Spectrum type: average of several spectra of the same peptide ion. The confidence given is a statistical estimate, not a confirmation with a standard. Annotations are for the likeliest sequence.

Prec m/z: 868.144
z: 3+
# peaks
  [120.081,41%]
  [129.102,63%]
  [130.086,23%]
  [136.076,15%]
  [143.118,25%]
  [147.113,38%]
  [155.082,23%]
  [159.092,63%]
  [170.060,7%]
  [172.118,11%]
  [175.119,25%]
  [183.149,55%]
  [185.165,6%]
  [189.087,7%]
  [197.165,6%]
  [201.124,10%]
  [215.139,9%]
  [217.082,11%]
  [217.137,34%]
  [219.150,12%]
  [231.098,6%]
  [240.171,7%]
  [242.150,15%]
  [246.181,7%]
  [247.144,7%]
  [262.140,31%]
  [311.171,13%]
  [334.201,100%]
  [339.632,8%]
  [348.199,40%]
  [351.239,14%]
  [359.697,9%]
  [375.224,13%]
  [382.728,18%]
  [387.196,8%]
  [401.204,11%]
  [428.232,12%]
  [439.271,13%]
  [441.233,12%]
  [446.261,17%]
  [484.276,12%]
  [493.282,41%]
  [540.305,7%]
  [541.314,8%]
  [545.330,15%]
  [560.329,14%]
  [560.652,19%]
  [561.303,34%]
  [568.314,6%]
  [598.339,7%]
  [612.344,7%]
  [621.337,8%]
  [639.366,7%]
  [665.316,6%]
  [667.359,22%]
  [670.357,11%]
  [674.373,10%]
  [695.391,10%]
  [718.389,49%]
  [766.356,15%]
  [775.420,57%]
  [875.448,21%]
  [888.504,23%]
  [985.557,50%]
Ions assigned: y1 147.113 | y2 262.140 | y3 375.224 | y4 446.261 | y5 545.330 | y6 674.373 | y7 775.420 | y8 888.504 | y9 985.557 | y9++ 493.282 | y1-H2O 129.102 | y1-NH3 130.086 | y9-H2O++ 484.276 | y10-NH3++ 541.314 | internal TEVA 401.204 | internal PLTE 441.233 | internal PLTEV 540.305 | Y immonium 136.076
Possible identities:
1) ASAEKALAYM(+15.99)GLKPGIPLTEVAIDK, probability 0.90
Theoretical neutral mass: 2601.4088 Da
Explained intensity: 34%
Bond coverage: 9 of 24
Protein: 3-isopropylmalate dehydratase large subunit (leuC, P0A6A6)
Location: 317-341
Residues the ladder does not order: A1-I16

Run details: This sample is of Escherichia coli origin. Acquired with HCD fragmentation.